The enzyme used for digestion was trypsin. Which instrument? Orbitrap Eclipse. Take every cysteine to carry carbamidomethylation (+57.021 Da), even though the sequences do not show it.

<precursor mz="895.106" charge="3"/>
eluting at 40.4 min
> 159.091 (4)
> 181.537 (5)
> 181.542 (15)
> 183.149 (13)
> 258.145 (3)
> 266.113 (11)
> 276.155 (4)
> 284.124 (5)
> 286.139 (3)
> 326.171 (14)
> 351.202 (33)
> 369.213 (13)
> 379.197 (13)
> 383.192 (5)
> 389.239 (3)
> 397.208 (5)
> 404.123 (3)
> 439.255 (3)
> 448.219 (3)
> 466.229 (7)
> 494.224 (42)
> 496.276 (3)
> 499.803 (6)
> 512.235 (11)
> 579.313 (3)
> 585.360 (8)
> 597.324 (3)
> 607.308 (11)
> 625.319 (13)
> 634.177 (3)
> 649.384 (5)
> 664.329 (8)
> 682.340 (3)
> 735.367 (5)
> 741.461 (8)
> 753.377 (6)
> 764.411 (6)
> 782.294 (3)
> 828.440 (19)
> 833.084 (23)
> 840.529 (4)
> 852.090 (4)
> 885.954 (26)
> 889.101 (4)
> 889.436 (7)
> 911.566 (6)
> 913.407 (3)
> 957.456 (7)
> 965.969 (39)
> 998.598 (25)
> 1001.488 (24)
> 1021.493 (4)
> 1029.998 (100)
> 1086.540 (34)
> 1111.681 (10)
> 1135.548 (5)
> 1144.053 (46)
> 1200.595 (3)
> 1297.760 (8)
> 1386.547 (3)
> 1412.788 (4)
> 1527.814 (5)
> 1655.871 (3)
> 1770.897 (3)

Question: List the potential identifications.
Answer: EGPIDLGACN(deam)QDDWISAVRPVIEK [0.98]

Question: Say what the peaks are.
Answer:
immonium W	159.091
y2-H2O	258.145
b3-H2O	266.113
y2	276.155
b3	284.124
int DLG	286.139
int PID	326.171
a4	369.213
b4-H2O	379.197
int GPID	383.192
y3	389.239
b4	397.208
int CN(deam)Q	404.123
int PIDL	439.255
b5-H2O	494.224
int PIDLG	496.276
y9²⁺	499.803
b5	512.235
y5	585.360
a6	597.324
b6-H2O	607.308
b6	625.319
y11²⁺	649.384
b7-H2O	664.329
b7	682.340
b8-H2O	735.367
y6	741.461
b8	753.377
y13²⁺	764.411
y14²⁺	828.440
y22³⁺	833.084
y7	840.529
y23³⁺	852.090
y15²⁺	885.954
parent-H2O³⁺	889.101
parent-NH3³⁺	889.436
y8	911.566
b9	913.407
y16-NH3²⁺	957.456
y16²⁺	965.969
y9	998.598
y17²⁺	1001.488
y18-NH3²⁺	1021.493
y18²⁺	1029.998
y19²⁺	1086.540
y10	1111.681
y20-NH3²⁺	1135.548
y20²⁺	1144.053
y21²⁺	1200.595
y11	1297.760
b13	1386.547
y12	1412.788
y13	1527.814
y14	1655.871
y15	1770.897